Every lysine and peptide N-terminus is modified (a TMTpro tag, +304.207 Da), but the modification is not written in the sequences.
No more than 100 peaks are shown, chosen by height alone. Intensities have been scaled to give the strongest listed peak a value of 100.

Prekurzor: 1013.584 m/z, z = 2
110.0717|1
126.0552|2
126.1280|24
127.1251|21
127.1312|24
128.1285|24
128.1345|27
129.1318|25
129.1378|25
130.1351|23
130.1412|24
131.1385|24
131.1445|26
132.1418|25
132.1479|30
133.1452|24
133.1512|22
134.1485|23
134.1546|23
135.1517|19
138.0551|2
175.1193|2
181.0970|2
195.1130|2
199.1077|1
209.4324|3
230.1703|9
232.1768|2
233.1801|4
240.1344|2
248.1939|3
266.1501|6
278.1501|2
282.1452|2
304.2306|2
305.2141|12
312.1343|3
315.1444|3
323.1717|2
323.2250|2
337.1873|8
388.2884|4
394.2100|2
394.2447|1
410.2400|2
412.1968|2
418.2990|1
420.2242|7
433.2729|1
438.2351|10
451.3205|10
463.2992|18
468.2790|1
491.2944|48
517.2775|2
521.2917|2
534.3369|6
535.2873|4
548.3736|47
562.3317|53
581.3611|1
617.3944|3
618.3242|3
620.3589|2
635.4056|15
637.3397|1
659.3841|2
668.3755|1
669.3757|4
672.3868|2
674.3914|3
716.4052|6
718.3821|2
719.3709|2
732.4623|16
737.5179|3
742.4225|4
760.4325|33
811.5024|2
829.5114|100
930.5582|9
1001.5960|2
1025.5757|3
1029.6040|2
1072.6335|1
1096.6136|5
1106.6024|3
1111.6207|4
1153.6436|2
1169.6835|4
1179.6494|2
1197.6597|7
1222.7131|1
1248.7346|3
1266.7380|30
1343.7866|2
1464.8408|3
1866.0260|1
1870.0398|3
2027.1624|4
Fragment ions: y1 (451.3205); y2 (548.3736); y3 (635.4056); y4 (732.4623); y5 (829.5114); y6 (930.5582); y7 (1001.5960); y8 (1072.6335); y9 (1169.6835); y10 (1266.7380); y12 (1464.8408); b1 (491.2944); b2 (562.3317); b3 (659.3841); b4 (760.4325); b7 (1025.5757); b8 (1096.6136); b9 (1197.6597); y3-H2O (617.3944); y5-H2O (811.5024); y10-H2O (1248.7346); b4-H2O (742.4225); b9-H2O (1179.6494); a1 (463.2992); a2 (534.3369); int PT-H2O (181.0970); int PP (195.1130); int PT (199.1077); int PAA (240.1344); int PPA (266.1501); int PPS (282.1452); int PPAA (337.1873); int PPAAT (438.2351); int PTPPAA (535.2873); tag ion (305.2141); tag reporter (126.1280); tag reporter (127.1251); tag reporter (127.1312); tag reporter (128.1285); tag reporter (128.1345); tag reporter (129.1318); tag reporter (129.1378); tag reporter (130.1351); tag reporter (130.1412); tag reporter (131.1385); tag reporter (131.1445); tag reporter (132.1418); tag reporter (132.1479); tag reporter (133.1452); tag reporter (133.1512); tag reporter (134.1485); tag reporter (134.1546); tag reporter (135.1517)
Sequence: WAPTPPAATPPSPK
Posterior probability: 0.99
PTMs: only the fixed ones | Chemical formula: C83[13C]14H150N18[15N]4O24 | Share of listed intensity explained: 88% | Bonds covered: 13 of 13 | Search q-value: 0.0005

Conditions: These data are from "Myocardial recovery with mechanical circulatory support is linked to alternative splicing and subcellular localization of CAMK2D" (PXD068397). Sample from Homo sapiens. Proteolysis was carried out with trypsin. The experiment used Q Exactive HF-X as its mass spectrometer. Fragments with a clear isotope pattern were recalculated as singly charged ions.